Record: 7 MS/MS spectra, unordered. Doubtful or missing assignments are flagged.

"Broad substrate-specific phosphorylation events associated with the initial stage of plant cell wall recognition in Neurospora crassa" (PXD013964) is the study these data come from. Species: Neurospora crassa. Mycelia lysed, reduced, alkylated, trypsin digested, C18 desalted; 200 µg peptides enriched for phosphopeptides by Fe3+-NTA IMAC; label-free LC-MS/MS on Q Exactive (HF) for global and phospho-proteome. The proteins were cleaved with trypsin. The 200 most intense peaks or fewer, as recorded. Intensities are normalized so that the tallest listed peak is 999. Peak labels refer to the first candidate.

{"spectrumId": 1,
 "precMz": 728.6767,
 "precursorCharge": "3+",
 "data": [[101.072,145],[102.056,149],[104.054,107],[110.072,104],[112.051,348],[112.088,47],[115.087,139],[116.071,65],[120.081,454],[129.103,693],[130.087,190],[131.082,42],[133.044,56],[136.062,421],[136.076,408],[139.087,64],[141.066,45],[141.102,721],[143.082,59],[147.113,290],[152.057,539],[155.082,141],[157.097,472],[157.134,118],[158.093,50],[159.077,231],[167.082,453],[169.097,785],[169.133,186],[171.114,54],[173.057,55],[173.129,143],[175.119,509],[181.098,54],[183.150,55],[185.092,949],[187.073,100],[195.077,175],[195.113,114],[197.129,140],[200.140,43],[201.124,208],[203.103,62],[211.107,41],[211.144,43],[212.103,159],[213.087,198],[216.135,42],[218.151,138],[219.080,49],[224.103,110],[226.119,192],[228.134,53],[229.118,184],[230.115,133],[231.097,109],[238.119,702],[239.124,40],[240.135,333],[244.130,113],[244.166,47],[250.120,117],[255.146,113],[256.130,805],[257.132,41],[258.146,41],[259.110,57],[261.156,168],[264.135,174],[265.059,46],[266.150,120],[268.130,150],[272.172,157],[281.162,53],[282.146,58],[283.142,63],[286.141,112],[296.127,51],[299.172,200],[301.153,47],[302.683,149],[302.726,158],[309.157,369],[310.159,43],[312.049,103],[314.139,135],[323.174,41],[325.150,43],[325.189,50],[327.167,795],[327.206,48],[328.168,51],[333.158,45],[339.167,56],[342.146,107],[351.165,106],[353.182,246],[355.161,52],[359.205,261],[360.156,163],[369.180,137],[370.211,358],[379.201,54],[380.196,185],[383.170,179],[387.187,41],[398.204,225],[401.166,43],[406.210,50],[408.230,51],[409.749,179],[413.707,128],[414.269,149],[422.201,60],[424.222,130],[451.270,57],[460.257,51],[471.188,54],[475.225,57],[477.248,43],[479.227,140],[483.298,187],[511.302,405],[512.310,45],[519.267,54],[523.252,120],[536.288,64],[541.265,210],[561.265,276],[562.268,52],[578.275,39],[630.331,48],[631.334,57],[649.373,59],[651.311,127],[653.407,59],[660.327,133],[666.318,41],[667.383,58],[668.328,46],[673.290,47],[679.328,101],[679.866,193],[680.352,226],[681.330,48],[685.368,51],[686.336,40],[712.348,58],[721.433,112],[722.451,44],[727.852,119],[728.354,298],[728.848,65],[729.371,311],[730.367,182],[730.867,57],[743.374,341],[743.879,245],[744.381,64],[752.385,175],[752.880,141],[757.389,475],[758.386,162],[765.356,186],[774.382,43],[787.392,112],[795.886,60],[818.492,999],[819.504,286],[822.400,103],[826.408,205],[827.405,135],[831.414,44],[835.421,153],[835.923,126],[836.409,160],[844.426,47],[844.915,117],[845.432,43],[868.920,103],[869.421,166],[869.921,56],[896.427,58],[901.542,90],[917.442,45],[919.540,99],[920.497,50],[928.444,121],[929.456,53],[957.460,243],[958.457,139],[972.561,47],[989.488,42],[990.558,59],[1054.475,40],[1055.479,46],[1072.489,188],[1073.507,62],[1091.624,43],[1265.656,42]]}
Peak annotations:
147.113 → y1+ +K
261.156 → y2+ +N
131.082 → y2++
536.288 → y4+ +QF
651.311 → y5+ +D
920.497 → y7+ +LR
169.097 → b2+ +AP
256.130 → b3+ +S
327.167 → b4+ +A
398.204 → b5+ +A
129.103 → y1-H2O+
130.087 → y1-NH3+
244.130 → y2-NH3+
673.290 → y11-NH3++
752.385 → y14-H3PO4++
844.426 → y16-H3PO4++
238.119 → b3-H2O+
309.157 → b4-H2O+
380.196 → b5-H2O+
477.248 → b6-H2O+
141.102 → a2+
228.134 → a3+
299.172 → a4+
370.211 → a5+
212.103 → internal SAA-H2O
230.115 → internal SAA
240.135 → internal AAP
264.135 → internal PSP-H2O
282.146 → internal PSP
353.182 → internal APSP
424.222 → internal PSAAP
101.072 → immonium Q
112.088 → immonium R-NH3
120.081 → immonium F
239.124 → b3-H2O+ iso1
257.132 → b3+ iso1
310.159 → b4-H2O+ iso1
328.168 → b4+ iso1
752.880 → y14-H3PO4++ iso1
Best candidate: APSAAPSPAASS[Phospho]TSLRDQFNK with an M+1 precursor [0.25] or APSAAPSPAAS[Phospho]STSLRDQFNK with an M+1 precursor [0.25] or APSAAPSPAASSTS[Phospho]LRDQFNK with an M+1 precursor [0.20] or APSAAPSPAASST[Phospho]SLRDQFNK with an M+1 precursor [0.15]
The fragments leave the site open.
Protein: Inclusion body clearance protein iml2 (iml2, Q7SA06); Precursor neutral mass: 2183.008 Da (M+1 peak)

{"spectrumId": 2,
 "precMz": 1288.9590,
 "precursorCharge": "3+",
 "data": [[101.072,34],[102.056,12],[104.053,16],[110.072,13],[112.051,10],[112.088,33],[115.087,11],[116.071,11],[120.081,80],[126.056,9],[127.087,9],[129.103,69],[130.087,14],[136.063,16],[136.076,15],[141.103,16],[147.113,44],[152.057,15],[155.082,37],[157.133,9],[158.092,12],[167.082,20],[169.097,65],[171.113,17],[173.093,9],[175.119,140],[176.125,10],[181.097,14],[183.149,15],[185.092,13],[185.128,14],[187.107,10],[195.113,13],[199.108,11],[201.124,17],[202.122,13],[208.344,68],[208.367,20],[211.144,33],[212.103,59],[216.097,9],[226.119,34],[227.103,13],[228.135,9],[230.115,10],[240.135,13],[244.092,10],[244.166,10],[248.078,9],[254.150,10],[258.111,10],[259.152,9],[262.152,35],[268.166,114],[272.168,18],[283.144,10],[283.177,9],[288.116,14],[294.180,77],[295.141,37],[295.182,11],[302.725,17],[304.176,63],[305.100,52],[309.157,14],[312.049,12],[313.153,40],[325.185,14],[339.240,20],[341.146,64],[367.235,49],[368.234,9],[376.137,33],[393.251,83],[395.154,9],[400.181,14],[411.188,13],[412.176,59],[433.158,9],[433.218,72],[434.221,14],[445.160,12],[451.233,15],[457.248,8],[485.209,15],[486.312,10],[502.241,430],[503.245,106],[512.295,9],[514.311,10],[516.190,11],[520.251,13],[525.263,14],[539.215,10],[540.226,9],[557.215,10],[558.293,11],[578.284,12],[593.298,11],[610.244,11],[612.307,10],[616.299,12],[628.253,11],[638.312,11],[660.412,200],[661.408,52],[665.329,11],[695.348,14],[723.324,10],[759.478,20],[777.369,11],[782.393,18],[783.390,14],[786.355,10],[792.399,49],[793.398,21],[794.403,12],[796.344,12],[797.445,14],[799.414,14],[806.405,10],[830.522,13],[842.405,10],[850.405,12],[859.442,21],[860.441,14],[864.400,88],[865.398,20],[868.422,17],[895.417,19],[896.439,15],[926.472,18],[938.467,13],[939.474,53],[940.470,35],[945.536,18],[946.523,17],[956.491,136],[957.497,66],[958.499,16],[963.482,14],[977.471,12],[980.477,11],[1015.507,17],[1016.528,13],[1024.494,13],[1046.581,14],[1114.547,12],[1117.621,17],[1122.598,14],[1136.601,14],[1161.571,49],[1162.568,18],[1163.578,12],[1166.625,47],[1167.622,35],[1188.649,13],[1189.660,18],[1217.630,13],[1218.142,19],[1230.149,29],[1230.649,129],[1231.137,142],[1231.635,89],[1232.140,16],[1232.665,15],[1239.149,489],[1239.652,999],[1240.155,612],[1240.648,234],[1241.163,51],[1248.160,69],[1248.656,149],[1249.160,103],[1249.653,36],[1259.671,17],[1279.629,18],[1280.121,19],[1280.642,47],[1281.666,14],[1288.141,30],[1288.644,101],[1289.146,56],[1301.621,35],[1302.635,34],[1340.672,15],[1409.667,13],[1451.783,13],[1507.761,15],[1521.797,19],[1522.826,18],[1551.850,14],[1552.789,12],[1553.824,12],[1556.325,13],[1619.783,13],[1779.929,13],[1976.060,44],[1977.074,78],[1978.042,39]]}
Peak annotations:
147.113 → y1+ +K
294.180 → y2+ +F
393.251 → y3+ +V
660.412 → y6+ +PAV
759.478 → y7+ +V
830.522 → y8+ +A
945.536 → y9+ +D
1046.581 → y10+ +T
1117.621 → y11+ +A
1188.649 → y12+ +A
1340.672 → y27++
557.215 → b5+
628.253 → b6+ +A
129.103 → y1-H2O+
130.087 → y1-NH3+
539.215 → b5-H2O+
610.244 → b6-H2O+
723.324 → b7-H2O+
980.477 → b10-H2O+
102.056 → immonium E
120.081 → immonium F
295.182 → y2+ iso1
1189.660 → y12+ iso1
Best candidate: SEPNEALSGIADEVT[Phospho]PPLTTGESGATAAATDAVPAVVFK with an M+1 precursor [0.40] or SEPNEALSGIADEVTPPLTTGESGAT[Phospho]AAATDAVPAVVFK with an M+1 precursor [0.20] or S[Phospho]EPNEALSGIADEVTPPLTTGESGATAAATDAVPAVVFK with an M+1 precursor [0.05] or SEPNEALSGIADEVTPPLTTGES[Phospho]GATAAATDAVPAVVFK with an M+1 precursor [0.05]
The fragments leave the site open.
Precursor neutral mass: 3863.855 Da (M+1 peak)

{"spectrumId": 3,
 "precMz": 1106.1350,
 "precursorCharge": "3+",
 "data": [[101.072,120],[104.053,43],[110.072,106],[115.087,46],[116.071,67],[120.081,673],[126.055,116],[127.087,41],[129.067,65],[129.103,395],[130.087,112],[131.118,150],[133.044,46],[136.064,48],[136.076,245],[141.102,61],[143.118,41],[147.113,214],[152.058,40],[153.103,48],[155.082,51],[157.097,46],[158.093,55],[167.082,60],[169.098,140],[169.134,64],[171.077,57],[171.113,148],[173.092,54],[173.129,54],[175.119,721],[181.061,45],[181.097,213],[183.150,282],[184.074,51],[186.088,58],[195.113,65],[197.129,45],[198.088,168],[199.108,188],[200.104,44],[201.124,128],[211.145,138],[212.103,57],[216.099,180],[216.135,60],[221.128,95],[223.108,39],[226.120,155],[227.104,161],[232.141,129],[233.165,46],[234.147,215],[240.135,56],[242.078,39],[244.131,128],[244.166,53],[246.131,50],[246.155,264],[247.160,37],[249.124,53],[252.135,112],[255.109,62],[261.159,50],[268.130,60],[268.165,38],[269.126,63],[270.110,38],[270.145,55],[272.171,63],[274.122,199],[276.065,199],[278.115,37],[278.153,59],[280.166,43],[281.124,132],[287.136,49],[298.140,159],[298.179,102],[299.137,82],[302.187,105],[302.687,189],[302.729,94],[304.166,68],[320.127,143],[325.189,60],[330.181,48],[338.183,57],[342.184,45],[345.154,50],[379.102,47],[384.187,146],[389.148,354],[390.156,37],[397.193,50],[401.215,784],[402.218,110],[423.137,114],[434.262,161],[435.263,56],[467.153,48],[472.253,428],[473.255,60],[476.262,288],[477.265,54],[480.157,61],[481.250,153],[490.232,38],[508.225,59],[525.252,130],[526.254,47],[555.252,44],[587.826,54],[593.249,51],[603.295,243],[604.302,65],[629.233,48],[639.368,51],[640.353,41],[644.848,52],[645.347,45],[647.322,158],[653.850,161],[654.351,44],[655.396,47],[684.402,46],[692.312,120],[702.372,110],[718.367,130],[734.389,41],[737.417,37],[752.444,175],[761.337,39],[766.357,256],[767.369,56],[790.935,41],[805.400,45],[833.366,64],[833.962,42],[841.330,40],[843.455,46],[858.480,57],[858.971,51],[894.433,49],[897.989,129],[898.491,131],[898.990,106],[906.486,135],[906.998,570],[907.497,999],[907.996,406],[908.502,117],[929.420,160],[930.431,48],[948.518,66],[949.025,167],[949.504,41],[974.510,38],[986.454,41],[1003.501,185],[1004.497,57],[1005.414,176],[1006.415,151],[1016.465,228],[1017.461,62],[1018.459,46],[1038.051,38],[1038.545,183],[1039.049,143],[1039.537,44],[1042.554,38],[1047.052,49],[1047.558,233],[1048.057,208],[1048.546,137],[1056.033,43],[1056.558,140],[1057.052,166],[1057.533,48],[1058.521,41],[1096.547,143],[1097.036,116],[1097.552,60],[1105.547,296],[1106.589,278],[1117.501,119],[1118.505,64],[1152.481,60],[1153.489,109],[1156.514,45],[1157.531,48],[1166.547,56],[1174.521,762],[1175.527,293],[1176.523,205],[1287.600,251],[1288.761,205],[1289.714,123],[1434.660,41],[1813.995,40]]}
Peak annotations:
175.119 → y1+ +R
304.166 → y2+ +E
401.215 → y3+ +P
472.253 → y4+ +A
603.295 → y5+ +M
766.357 → y6+ +Y
929.420 → y7+ +Y
1016.465 → y8+ +S
1117.501 → y9+ +T
1174.521 → y10+ +G
1287.600 → y11+ +I
1434.660 → y12+ +F
274.122 → b2+ +LC[Carbamidomethyl]
389.148 → b3+ +D
692.312 → b6+ +FGV
158.093 → y1-NH3+
287.136 → y2-NH3+
384.187 → y3-NH3+
1156.514 → y10-H2O+
761.337 → b7-H2O+
246.131 → a2+
200.104 → internal GAA
226.120 → internal GVS-H2O
244.131 → internal GVS
298.140 → internal APE
320.127 → internal DFG
423.137 → internal C[Carbamidomethyl]DF
480.157 → internal C[Carbamidomethyl]DFG
104.053 → immonium M
120.081 → immonium F
133.044 → immonium C(cam)
136.076 → immonium Y
402.218 → y3+ iso1
473.255 → y4+ iso1
604.302 → y5+ iso1
930.431 → y7+ iso1
1017.461 → y8+ iso1
1018.459 → y8+ iso2
1118.505 → y9+ iso1
1175.527 → y10+ iso1
1176.523 → y10+ iso2
Best candidate: LC[Carbamidomethyl]DFGVSGDYGTNGAANT[Phospho]FIGTSYYMAPER with an M+2 precursor [0.35] or LC[Carbamidomethyl]DFGVS[Phospho]GDYGTNGAANTFIGTSYYMAPER with an M+2 precursor [0.25] or LC[Carbamidomethyl]DFGVSGDY[Phospho]GTNGAANTFIGTSYYMAPER with an M+2 precursor [0.15] or LC[Carbamidomethyl]DFGVSGDYGT[Phospho]NGAANTFIGTSYYMAPER with an M+2 precursor [0.10]
The fragments leave the site open.
Protein: MAP kinase kinase (mek-1, Q7RYZ6); Precursor neutral mass: 3315.383 Da (M+2 peak)

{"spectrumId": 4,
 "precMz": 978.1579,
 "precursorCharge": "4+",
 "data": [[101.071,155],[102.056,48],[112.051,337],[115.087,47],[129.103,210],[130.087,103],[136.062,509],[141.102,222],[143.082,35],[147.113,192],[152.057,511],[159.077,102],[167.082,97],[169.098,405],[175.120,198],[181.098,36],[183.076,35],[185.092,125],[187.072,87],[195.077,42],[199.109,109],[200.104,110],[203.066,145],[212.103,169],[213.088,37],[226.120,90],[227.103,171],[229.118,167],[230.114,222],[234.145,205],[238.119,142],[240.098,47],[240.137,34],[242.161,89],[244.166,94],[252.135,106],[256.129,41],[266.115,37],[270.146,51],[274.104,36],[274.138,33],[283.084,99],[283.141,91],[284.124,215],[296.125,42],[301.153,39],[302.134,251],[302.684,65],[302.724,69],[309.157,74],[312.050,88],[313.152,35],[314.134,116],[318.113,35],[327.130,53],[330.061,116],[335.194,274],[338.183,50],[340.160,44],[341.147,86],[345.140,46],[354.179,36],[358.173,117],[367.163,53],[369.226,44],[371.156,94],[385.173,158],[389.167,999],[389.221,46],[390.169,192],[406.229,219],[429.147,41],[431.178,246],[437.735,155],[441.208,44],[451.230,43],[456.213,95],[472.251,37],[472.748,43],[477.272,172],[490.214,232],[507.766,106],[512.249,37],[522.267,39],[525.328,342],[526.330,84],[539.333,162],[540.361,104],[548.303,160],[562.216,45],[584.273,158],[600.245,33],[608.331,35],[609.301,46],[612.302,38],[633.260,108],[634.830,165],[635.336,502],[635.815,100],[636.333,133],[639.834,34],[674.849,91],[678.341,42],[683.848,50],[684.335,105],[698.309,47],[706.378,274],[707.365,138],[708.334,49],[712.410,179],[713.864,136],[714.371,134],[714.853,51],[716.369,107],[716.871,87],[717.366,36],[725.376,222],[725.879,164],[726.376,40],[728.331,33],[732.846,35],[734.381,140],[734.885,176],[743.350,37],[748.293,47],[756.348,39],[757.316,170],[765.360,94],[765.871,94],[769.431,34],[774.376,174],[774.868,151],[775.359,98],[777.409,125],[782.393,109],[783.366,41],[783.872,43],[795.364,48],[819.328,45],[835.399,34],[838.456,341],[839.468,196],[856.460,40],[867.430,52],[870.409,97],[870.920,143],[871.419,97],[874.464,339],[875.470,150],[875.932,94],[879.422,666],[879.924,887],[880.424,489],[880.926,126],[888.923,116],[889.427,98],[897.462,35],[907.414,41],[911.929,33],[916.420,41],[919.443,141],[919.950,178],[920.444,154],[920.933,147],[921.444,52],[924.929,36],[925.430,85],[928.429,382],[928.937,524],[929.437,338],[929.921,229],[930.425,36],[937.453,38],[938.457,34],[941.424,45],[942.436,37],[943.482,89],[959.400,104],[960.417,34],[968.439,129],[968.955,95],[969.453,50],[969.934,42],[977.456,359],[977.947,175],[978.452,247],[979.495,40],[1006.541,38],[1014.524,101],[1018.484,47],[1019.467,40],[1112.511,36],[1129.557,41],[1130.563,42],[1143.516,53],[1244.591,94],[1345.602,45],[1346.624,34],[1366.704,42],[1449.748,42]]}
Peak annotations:
147.113 → y1+ +K
234.145 → y2+ +S
335.194 → y3+ +T
406.229 → y4+ +A
477.272 → y5+ +A
548.303 → y6+ +A
635.336 → y7+ +S
706.378 → y8+ +A
777.409 → y9+ +A
874.464 → y10+ +P
437.735 → y10++
1112.511 → y12+ +AS[Phospho]
203.066 → b2+ +SD
302.134 → b3+ +V
431.178 → b4+ +E
562.216 → b5+ +M
633.260 → b6+ +A
748.293 → b7+ +D
819.328 → b8+ +A
129.103 → y1-H2O+
130.087 → y1-NH3+
856.460 → y10-H2O+
943.482 → y11-H3PO4+
472.251 → y11-H3PO4++
1014.524 → y12-H3PO4+
507.766 → y12-H3PO4++
1129.557 → y13-H3PO4+
1244.591 → y14-H3PO4+
1143.516 → y24-H3PO4++
284.124 → b3-H2O+
274.138 → a3+
212.103 → internal ASA-H2O
230.114 → internal ASA
274.104 → internal DAS
283.141 → internal AQT-H2O
296.125 → internal PES-H2O
301.153 → internal AQT
314.134 → internal PES
318.113 → internal MAD
327.130 → internal QTD-H2O
340.160 → internal QTQ-H2O
345.140 → internal QTD
358.173 → internal QTQ
385.173 → internal APES
101.071 → immonium Q
102.056 → immonium E
472.748 → y11-H3PO4++ iso1
875.470 → y10+ iso1
1130.563 → y13-H3PO4+ iso1
Best candidate: SDVEMADASAAQT[Phospho]PAPESAAQTQQTDDAS[Phospho]PAASAAATSK with an M+1 precursor [0.40] or SDVEMADAS[Phospho]AAQTPAPESAAQTQQTDDAS[Phospho]PAASAAATSK with an M+1 precursor [0.35]
The fragments leave the site open.
Precursor neutral mass: 3908.602 Da (M+1 peak)

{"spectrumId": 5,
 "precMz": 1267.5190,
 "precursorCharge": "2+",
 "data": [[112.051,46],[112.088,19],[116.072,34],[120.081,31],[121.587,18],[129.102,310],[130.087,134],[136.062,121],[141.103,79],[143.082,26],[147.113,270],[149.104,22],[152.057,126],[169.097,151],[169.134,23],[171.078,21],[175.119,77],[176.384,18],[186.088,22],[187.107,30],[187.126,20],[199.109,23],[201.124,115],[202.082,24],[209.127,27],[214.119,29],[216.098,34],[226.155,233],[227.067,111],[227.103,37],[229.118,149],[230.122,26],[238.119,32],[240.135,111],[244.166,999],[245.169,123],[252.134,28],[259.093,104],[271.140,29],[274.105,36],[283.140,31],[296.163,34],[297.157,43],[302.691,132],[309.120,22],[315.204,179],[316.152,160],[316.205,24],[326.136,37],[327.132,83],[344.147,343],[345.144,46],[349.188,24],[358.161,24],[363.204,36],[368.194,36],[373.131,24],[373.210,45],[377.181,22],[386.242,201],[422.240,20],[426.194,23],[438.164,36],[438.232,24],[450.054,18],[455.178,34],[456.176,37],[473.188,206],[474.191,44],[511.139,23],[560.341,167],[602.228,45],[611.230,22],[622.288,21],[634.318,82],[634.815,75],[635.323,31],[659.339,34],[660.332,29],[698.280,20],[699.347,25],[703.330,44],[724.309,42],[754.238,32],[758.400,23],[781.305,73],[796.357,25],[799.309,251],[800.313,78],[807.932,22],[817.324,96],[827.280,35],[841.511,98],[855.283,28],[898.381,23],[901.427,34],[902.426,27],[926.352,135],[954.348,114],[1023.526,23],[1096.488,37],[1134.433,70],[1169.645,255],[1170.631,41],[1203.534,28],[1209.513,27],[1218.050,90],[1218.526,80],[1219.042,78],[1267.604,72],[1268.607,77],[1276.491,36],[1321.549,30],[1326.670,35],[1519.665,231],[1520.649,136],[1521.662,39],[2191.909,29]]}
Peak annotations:
147.113 → y1+ +K
244.166 → y2+ +P
315.204 → y3+ +A
386.242 → y4+ +A
659.339 → y7+ +SAD
758.400 → y8+ +V
511.139 → b4+
754.238 → b6+ +EN
855.283 → b7+ +T
954.348 → b8+ +V
129.102 → y1-H2O+
130.087 → y1-NH3+
226.155 → y2-H2O+
2191.909 → b21-H3PO4+
827.280 → a7+
926.352 → a8+
1218.050 → parent-H3PO4++
240.135 → internal AAP
274.105 → internal SAD
316.152 → internal EVS
326.136 → internal DVE-H2O
327.132 → internal ENT-H2O
344.147 → internal DVE
345.144 → internal ENT
358.161 → internal VEE
473.188 → internal DVEE
245.169 → y2+ iso1
316.205 → y3+ iso1
474.191 → internal DVEE iso1
Best candidate: S[Phospho]DVEENTVPAS[Phospho]EEVEVSADAAPK with an M+1 precursor [0.85]
Bond coverage: 10 of 22; Protein: 40S ribosomal protein S12 (NCU06432, Q7RV74); Precursor neutral mass: 2533.023 Da (M+1 peak)

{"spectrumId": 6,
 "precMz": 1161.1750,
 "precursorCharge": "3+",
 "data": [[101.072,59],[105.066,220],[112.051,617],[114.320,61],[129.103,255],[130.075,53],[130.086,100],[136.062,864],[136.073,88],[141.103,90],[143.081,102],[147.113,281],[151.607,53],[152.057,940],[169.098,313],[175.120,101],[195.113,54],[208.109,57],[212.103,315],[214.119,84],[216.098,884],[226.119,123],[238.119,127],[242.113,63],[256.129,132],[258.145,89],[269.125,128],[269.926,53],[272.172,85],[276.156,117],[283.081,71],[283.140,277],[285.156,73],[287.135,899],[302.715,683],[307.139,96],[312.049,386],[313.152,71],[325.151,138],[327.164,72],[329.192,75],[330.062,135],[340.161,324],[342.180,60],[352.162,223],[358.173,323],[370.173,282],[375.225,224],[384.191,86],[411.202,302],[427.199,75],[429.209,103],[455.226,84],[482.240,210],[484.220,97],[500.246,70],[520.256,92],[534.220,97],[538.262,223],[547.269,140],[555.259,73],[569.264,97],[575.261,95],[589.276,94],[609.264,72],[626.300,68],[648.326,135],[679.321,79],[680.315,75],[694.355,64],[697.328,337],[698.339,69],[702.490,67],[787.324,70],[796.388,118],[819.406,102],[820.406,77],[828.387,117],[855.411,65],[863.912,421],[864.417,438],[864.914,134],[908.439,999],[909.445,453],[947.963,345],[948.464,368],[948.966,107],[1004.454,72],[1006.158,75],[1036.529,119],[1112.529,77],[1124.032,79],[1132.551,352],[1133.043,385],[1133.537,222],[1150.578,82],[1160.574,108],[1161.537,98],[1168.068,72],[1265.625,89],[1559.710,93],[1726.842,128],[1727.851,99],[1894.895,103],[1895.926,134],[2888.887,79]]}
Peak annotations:
147.113 → y1+ +K
276.156 → y2+ +E
375.225 → y3+ +V
547.269 → y5+ +GD
648.326 → y6+ +T
908.439 → y8+ +PY
1036.529 → y9+ +K
1150.578 → y10+ +N
1726.842 → y16+
863.912 → y16++
947.963 → y18++ +PA
1132.551 → y22++
1168.068 → y23++ +A
216.098 → b2+ +SQ
287.135 → b3+ +A
358.173 → b4+ +A
429.209 → b5+ +A
500.246 → b6+ +A
129.103 → y1-H2O+
130.086 → y1-NH3+
258.145 → y2-H2O+
855.411 → y16-NH3++
1124.032 → y22-NH3++
269.125 → b3-H2O+
340.161 → b4-H2O+
411.202 → b5-H2O+
482.240 → b6-H2O+
569.264 → b7-H2O+
697.328 → b9-H2O+
141.103 → internal PA-CO
143.081 → internal AA
169.098 → internal PA
212.103 → internal PN
214.119 → internal AAA
238.119 → internal ASP-H2O
256.129 → internal ASP
283.140 → internal APN
285.156 → internal AAAA
327.164 → internal ASPA
342.180 → internal QAAA
370.173 → internal PNAS
534.220 → internal PYTGD
538.262 → internal PAPNAS
101.072 → immonium Q
136.073 → immonium Y
864.417 → y16++ iso1
864.914 → y16++ iso2
909.445 → y8+ iso1
948.464 → y18++ iso1
948.966 → y18++ iso2
1133.043 → y22++ iso1
1133.537 → y22++ iso2
1727.851 → y16+ iso1
Best candidate: SQAAAASGAS[Phospho]S[Phospho]PAPNASPAPASSAYNKPYTGDVEK with an M+1 precursor [0.55] or SQAAAAS[Phospho]GASS[Phospho]PAPNASPAPASSAYNKPYTGDVEK with an M+1 precursor [0.35] or SQAAAAS[Phospho]GAS[Phospho]SPAPNASPAPASSAYNKPYTGDVEK with an M+1 precursor [0.10]
The fragments leave the site open.
Protein: Transcription elongation factor (NCU02563, Q7SHQ2); Precursor neutral mass: 3480.503 Da (M+1 peak)

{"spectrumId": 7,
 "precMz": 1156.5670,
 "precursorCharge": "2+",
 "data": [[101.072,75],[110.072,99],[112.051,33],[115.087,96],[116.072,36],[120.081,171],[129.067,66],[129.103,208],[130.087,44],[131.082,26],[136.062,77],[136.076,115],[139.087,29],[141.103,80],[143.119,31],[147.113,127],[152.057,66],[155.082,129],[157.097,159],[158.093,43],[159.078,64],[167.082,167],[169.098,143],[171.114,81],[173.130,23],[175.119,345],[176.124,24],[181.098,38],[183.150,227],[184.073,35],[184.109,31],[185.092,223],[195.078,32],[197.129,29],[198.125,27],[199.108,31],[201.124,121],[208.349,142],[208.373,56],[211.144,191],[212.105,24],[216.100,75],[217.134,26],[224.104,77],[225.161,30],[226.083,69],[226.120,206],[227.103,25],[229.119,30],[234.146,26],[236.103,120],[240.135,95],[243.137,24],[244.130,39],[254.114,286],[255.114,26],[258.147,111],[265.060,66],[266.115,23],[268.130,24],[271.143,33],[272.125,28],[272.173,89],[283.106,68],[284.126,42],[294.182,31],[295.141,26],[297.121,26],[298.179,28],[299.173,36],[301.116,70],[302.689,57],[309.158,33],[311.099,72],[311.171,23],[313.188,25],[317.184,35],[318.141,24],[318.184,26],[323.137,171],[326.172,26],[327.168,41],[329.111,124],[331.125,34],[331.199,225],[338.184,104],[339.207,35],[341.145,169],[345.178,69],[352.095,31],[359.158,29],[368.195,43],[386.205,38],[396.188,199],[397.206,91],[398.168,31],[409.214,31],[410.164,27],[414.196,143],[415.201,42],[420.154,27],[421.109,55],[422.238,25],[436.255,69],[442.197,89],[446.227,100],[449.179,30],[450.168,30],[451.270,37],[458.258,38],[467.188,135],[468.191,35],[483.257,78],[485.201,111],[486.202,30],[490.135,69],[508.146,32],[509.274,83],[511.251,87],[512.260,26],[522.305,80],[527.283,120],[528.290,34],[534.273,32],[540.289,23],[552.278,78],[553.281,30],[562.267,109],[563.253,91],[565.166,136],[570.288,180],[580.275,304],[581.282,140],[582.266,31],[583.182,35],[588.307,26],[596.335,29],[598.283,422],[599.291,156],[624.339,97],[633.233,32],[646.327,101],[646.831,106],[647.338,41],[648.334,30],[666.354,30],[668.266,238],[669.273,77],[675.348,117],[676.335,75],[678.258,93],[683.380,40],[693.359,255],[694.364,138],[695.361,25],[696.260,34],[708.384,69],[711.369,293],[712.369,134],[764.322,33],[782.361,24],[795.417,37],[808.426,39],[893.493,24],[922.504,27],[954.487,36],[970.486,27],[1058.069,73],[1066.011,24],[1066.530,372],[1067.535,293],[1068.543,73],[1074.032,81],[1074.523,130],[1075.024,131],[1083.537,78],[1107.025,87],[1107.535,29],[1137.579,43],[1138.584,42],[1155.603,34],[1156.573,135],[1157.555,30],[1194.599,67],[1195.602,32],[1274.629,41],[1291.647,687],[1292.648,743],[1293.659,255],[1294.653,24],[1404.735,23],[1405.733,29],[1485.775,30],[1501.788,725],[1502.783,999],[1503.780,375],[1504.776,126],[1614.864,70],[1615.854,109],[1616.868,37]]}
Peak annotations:
175.119 → y1+ +R
338.184 → y2+ +Y
451.270 → y3+ +L
522.305 → y4+ +A
708.384 → y5+ +W
795.417 → y6+ +S
1066.530 → y9+ +PSS
1137.579 → y10+ +A
1194.599 → y11+ +G
1291.647 → y12+ +P
646.327 → y12++
1404.735 → y13+ +L
1501.788 → y14+ +P
1614.864 → y15+ +L
265.060 → b2+ +S[Phospho]P
352.095 → b3+ +S
583.182 → b6+ +SSG
696.260 → b7+ +L
158.093 → y1-NH3+
1274.629 → y12-NH3+
167.082 → b2-H3PO4+
254.114 → b3-H3PO4+
341.145 → b4-H3PO4+
421.109 → b4-H2O+
508.146 → b5-H2O+
485.201 → b6-H3PO4+
565.166 → b6-H2O+
598.283 → b7-H3PO4+
678.258 → b7-H2O+
711.369 → b8-H3PO4+
808.426 → b9-H3PO4+
668.266 → a7+
226.120 → internal PGA
240.135 → internal SGL-H2O
258.147 → internal SGL
272.125 → internal PSS
345.178 → internal SSGL
359.158 → internal PSSS
436.255 → internal PLPGA
534.273 → internal WALY
136.076 → immonium Y
176.124 → y1+ iso1
486.202 → b6-H3PO4+ iso1
599.291 → b7-H3PO4+ iso1
646.831 → y12++ iso1
647.338 → y12++ iso2
669.273 → a7+ iso1
712.369 → b8-H3PO4+ iso1
1067.535 → y9+ iso1
1068.543 → y9+ iso2
1138.584 → y10+ iso1
1195.602 → y11+ iso1
1292.648 → y12+ iso1
1293.659 → y12+ iso2
1294.653 → y12+ iso3
1405.733 → y13+ iso1
1502.783 → y14+ iso1
1503.780 → y14+ iso2
1504.776 → y14+ iso3
1615.854 → y15+ iso1
1616.868 → y15+ iso2
Best candidate: S[Phospho]PSSSGLLPLPGAPSSSWALYR with an M+2 precursor [0.70] or SPS[Phospho]SSGLLPLPGAPSSSWALYR with an M+2 precursor [0.15] or SPSS[Phospho]SGLLPLPGAPSSSWALYR with an M+2 precursor [0.10]
The fragments leave the site open.
Protein: Protein btn-1 (cln3, Q7SC45); Precursor neutral mass: 2311.119 Da (M+2 peak)